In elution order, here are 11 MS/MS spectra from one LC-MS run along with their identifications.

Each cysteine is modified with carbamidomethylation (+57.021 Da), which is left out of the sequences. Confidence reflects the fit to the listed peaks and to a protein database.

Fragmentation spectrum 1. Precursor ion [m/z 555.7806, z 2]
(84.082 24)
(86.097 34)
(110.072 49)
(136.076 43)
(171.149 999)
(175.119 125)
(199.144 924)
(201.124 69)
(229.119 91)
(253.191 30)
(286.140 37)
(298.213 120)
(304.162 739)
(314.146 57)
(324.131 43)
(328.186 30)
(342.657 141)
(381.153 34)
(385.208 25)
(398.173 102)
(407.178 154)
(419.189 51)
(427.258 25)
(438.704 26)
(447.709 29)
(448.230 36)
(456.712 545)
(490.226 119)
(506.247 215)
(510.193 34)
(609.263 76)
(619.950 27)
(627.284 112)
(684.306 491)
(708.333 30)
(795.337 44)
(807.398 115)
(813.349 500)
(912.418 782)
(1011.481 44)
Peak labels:
175.12	y1
304.16	y2
419.19	y3
490.23	y4
627.28	y5
314.15	y5^2
684.31	y6
342.66	y6^2
813.35	y7
407.18	y7^2
912.42	y8
456.71	y8^2
1011.48	y9
506.25	y9^2
199.14	b2
298.21	b3
427.26	b4
807.40	b8
795.34	y7-H2O
398.17	y7-H2O^2
447.71	y8-H2O^2
171.15	a2
201.12	VE-CO internal
229.12	VE internal
286.14	VEG internal
324.13	EGH internal
328.19	VVE internal
381.15	GHAD internal
385.21	VVEG internal
110.07	immonium H
Interpretation: VVVEGHADER
Chance of being right: 0.99
Elemental formula: C46H75N15O17; Taxon: Photorhabdus laumondii

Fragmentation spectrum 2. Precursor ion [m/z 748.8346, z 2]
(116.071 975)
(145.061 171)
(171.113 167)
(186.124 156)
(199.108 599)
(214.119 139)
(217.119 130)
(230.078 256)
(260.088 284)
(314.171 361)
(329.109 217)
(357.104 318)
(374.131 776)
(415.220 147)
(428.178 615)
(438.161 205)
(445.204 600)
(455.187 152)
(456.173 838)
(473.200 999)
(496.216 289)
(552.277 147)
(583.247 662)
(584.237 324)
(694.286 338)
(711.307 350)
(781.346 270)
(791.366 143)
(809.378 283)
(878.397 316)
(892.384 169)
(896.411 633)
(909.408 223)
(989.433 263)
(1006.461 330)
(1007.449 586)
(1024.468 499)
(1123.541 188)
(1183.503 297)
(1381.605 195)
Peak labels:
116.07	y1
217.12	y2
314.17	y3
415.22	y4
552.28	y5
809.38	y8
896.41	y9
1024.47	y10
1123.54	y11
145.06	b2
260.09	b3
374.13	b4
473.20	b5
1183.50	b12
1381.61	b14
199.11	y2-H2O
791.37	y8-H2O
878.40	y9-H2O
1006.46	y10-H2O
1007.45	y10-NH3
357.10	b4-NH3
455.19	b5-H2O
456.17	b5-NH3
583.25	b6-H2O
584.24	b6-NH3
445.20	a5
186.12	NV-CO internal
214.12	NV internal
230.08	DN internal
Interpretation: SGDNVQSGAEHTPTP
Chance of being right: 0.99
Elemental formula: C60H93N19O26; Taxon: Photorhabdus laumondii

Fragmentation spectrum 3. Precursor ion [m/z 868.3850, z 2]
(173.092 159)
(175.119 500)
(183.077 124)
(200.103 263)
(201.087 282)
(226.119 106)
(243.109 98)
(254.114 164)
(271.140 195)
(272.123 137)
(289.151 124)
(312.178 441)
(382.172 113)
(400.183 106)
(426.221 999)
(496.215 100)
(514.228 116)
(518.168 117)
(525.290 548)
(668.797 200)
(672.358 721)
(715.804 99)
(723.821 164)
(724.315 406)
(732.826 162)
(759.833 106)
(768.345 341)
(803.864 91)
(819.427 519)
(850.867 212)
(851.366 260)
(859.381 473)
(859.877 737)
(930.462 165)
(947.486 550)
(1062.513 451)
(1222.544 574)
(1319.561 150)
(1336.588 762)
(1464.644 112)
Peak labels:
175.12	y1
312.18	y2
426.22	y3
525.29	y4
672.36	y5
819.43	y6
947.49	y7
1062.51	y8
1222.54	y9
1336.59	y10
668.80	y10^2
1464.64	y11
732.83	y11^2
768.35	y12^2
803.86	y13^2
201.09	b2
272.12	b3
400.18	b4
514.23	b5
930.46	y7-NH3
1319.56	y10-NH3
723.82	y11-H2O^2
724.32	y11-NH3^2
759.83	y12-NH3^2
183.08	b2-H2O
254.11	b3-H2O
382.17	b4-H2O
496.22	b5-H2O
173.09	a2
859.38	precursor-H2O^2
859.88	precursor-NH3^2
200.10	AQ internal
243.11	QN internal
271.14	AAQ internal
518.17	QNCD internal
Interpretation: EAAQNCDQFFVNHR
Chance of being right: 0.99
Elemental formula: C73H106N24O24S; Taxon: Photorhabdus laumondii

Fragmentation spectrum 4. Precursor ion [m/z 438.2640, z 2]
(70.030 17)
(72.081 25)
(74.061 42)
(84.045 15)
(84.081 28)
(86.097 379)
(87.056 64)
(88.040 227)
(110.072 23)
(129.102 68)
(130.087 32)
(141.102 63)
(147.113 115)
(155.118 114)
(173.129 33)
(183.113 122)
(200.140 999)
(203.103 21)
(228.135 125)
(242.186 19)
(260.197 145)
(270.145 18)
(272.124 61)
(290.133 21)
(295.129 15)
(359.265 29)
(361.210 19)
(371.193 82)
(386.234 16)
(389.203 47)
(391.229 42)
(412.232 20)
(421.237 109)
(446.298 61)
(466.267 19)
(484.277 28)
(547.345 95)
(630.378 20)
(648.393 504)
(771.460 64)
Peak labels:
147.11	y1
260.20	y2
359.27	y3
446.30	y4
547.35	y5
648.39	y6
228.14	b2
129.10	y1-H2O
130.09	y1-NH3
242.19	y2-H2O
630.38	y6-H2O
87.06	a1
200.14	a2
203.10	TT internal
272.12	TTS-H2O internal
290.13	TTS internal
389.20	TTSV internal
72.08	immonium V
74.06	immonium T
84.08	immonium K-NH3
86.10	immonium L/I
Interpretation: NITTSVLK
Chance of being right: 0.99
Elemental formula: C38H70N10O13; Taxon: Photorhabdus laumondii

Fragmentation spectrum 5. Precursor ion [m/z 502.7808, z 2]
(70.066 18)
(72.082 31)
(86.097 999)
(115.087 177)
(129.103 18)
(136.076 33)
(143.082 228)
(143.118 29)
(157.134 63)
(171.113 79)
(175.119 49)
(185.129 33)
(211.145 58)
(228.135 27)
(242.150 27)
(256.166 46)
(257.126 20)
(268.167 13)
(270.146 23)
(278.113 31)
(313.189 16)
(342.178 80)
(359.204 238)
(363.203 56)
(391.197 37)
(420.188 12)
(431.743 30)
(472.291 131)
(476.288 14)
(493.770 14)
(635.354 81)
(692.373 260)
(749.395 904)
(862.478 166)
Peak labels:
175.12	y1
359.20	y3
472.29	y4
635.35	y5
692.37	y6
749.40	y7
862.48	y8
431.74	y8^2
143.08	b2
256.17	b3
313.19	b4
342.18	y3-NH3
115.09	a2
493.77	precursor-H2O^2
143.12	LG-CO internal
157.13	AL-CO internal
171.11	LG internal
185.13	AL internal
211.15	LP internal
228.14	LGG internal
242.15	ALG internal
278.11	GGY internal
391.20	LGGY internal
70.07	immonium P
86.10	immonium L/I
136.08	immonium Y
Interpretation: AALGGYLPSR
Chance of being right: 0.99
Elemental formula: C45H73N13O13; Taxon: Photorhabdus laumondii

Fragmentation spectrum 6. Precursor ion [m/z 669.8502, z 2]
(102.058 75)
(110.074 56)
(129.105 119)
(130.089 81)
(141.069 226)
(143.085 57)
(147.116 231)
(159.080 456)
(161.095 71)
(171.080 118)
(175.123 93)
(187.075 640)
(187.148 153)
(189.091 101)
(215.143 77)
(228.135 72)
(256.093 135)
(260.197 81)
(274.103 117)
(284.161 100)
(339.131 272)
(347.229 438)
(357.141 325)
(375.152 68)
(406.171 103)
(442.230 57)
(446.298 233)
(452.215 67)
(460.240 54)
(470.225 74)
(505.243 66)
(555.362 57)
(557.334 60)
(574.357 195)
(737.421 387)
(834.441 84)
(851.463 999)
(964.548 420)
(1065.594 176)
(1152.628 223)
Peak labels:
260.20	y2
347.23	y3
446.30	y4
574.36	y5
737.42	y6
851.46	y7
964.55	y8
1065.59	y9
1152.63	y10
274.10	b3
375.15	b4
129.11	y1-H2O
557.33	y5-NH3
834.44	y7-NH3
256.09	b3-H2O
357.14	b4-H2O
470.23	b5-H2O
161.10	ST-CO internal
171.08	ST-H2O internal
187.15	TI-CO internal
189.09	ST internal
215.14	TI internal
228.14	IN internal
406.17	NYQ internal
505.24	NYQV internal
102.06	immonium E
Interpretation: GESTINYQVSLK
Chance of being right: 0.99
Elemental formula: C58H95N15O21; Taxon: Photorhabdus laumondii

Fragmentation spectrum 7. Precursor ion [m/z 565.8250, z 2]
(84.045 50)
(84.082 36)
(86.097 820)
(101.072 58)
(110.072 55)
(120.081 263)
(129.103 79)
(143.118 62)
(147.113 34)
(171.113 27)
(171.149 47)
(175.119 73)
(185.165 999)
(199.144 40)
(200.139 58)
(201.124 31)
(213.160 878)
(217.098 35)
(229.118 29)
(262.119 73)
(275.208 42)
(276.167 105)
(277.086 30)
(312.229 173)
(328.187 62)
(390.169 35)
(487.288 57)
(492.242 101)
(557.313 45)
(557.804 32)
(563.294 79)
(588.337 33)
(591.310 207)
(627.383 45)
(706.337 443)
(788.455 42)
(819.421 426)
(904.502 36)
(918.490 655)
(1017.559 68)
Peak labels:
175.12	y1
276.17	y2
492.24	y4
591.31	y5
706.34	y6
819.42	y7
918.49	y8
1017.56	y9
213.16	b2
312.23	b3
185.17	a2
557.31	precursor-NH3^2
171.15	VV-CO internal
199.14	VV internal
201.12	ID-CO internal
229.12	ID internal
328.19	VID internal
84.05	immonium E-H2O
86.10	immonium L/I
557.80	precursor-NH3^2+i
Interpretation: IVVIDVSETR
Chance of being right: 0.99
Elemental formula: C49H87N13O17; Taxon: Photorhabdus laumondii

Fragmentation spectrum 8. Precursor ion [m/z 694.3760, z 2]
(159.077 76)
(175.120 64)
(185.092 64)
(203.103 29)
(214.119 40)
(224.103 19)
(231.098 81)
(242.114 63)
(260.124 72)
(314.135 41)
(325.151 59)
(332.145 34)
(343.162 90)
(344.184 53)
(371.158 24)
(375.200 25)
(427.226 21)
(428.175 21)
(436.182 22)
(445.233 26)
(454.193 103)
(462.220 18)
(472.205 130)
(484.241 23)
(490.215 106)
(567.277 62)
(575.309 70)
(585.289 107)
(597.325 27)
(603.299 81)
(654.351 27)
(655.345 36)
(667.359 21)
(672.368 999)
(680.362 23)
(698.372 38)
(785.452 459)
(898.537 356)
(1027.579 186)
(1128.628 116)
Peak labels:
175.12	y1
375.20	y3
672.37	y6
785.45	y7
898.54	y8
1027.58	y9
1128.63	y10
159.08	b2
260.12	b3
490.22	b5
603.30	b6
654.35	y6-H2O
655.35	y6-NH3
242.11	b3-H2O
343.16	b4-H2O
472.21	b5-H2O
585.29	b6-H2O
698.37	b7-H2O
462.22	a5
575.31	a6
185.09	PS internal
203.10	TT internal
231.10	TE internal
314.14	TTE-H2O internal
332.15	TTE internal
344.18	TEI internal
445.23	TTEI internal
Interpretation: TGTTEIIPSLAER
Chance of being right: 0.99
Elemental formula: C59H102N16O22; Taxon: Photorhabdus laumondii

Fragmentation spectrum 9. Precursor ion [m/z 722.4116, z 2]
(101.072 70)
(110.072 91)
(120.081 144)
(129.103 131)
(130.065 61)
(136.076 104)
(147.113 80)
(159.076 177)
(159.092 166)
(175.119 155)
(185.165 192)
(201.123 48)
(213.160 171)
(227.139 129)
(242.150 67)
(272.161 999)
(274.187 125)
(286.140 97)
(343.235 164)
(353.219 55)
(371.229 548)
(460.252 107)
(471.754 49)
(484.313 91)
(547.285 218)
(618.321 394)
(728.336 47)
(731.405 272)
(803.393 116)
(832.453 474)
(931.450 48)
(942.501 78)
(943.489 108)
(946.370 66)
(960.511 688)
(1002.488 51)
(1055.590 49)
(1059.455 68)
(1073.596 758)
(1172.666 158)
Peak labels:
175.12	y1
274.19	y2
460.25	y4
547.29	y5
618.32	y6
731.41	y7
832.45	y8
960.51	y9
1073.60	y10
1172.67	y11
159.08	b2
272.16	b3
371.23	b4
484.31	b5
942.50	y9-H2O
943.49	y9-NH3
471.75	y9-H2O^2
1055.59	y10-H2O
353.22	b4-H2O
343.24	a4
185.17	LV-CO internal
213.16	LV internal
242.15	IQ internal
286.14	GEV internal
101.07	immonium Q
Interpretation: SALVIQTLASGEVR
Chance of being right: 0.99
Elemental formula: C62H110N18O21; Taxon: Photorhabdus laumondii

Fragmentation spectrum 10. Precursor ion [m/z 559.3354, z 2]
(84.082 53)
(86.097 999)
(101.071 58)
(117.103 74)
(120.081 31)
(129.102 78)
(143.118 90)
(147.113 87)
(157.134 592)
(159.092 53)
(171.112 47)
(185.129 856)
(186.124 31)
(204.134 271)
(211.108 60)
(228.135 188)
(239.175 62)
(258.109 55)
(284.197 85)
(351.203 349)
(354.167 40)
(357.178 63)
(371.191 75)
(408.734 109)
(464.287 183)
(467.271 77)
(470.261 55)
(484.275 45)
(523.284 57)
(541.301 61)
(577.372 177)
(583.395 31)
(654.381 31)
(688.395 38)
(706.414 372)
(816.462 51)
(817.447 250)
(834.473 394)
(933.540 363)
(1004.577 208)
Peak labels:
147.11	y1
204.13	y2
351.20	y3
464.29	y4
577.37	y5
706.41	y6
834.47	y7
933.54	y8
467.27	y8^2
1004.58	y9
185.13	b2
284.20	b3
541.30	b5
654.38	b6
129.10	y1-H2O
186.12	y2-H2O
816.46	y7-H2O
817.45	y7-NH3
408.73	y7-H2O^2
523.28	b5-H2O
157.13	a2
143.12	AV-CO internal
171.11	AV internal
228.14	VQ internal
258.11	QE internal
357.18	VQE internal
371.19	QEL internal
470.26	VQEL internal
484.28	QELL internal
84.08	immonium K-NH3
86.10	immonium L/I
101.07	immonium Q
120.08	immonium F
Interpretation: LAVQELLFGK
Chance of being right: 0.99
Elemental formula: C53H88N12O14; Taxon: Photorhabdus laumondii

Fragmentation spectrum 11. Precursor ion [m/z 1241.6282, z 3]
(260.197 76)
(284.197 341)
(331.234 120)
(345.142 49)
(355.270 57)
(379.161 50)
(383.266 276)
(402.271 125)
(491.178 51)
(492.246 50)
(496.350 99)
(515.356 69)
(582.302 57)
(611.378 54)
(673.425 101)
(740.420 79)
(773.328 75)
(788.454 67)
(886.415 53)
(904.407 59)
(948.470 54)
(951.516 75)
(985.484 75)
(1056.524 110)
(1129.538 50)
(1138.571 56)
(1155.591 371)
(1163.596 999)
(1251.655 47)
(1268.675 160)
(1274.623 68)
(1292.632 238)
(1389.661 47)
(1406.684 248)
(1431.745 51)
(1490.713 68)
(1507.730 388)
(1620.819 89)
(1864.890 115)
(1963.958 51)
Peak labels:
260.20	y2
331.23	y3
402.27	y4
515.36	y5
673.43	y7
788.45	y8
951.52	y9
1163.60	y11
582.30	y11^2
1292.63	y12
1406.68	y13
1507.73	y14
1620.82	y15
1864.89	y17
1963.96	y18
284.20	b3
383.27	b4
496.35	b5
611.38	b6
740.42	b7
1056.52	b10
1155.59	b11
1268.68	b12
1431.75	b13
1274.62	y12-H2O
1389.66	y13-NH3
1490.71	y14-NH3
1138.57	b11-NH3
1251.66	b12-NH3
355.27	a4
345.14	TNE internal
379.16	YSQ internal
491.18	PDYD internal
492.25	IYSQ internal
Interpretation: AVIVLDESDNVIYSQLVDEITNEPDYDSALAALK
Chance of being right: 0.99
Elemental formula: C164H260N38O60; Taxon: Photorhabdus laumondii

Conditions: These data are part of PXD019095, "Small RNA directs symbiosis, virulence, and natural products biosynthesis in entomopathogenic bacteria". Sample origin: Photorhabdus laumondii. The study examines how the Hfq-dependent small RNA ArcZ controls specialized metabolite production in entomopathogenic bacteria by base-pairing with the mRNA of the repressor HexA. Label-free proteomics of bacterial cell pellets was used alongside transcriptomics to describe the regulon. Enzyme: trypsin. MS instrument: Q Exactive.